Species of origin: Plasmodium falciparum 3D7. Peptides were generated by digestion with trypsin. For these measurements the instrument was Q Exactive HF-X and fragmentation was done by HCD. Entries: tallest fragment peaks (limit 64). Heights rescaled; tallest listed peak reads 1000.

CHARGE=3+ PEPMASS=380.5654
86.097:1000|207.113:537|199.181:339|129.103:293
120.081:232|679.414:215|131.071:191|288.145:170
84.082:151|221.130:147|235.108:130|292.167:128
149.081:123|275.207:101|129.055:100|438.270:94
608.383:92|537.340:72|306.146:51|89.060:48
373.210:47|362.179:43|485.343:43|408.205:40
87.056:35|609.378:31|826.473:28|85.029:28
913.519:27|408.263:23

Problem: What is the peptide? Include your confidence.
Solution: LISFAAVYKK, probability 99%

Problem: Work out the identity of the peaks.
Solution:
  86.10 immonium L/I
  207.11 internal SF-CO
  199.18 a2+
  129.10 y1-H2O+
  120.08 immonium F
  679.41 y6+
  84.08 immonium K-NH3
  235.11 internal SF
  292.17 internal YK
  275.21 y2+
  438.27 y3+
  608.38 y5+
  537.34 y4+
  306.15 internal SFA
  826.47 y7+
  913.52 y8+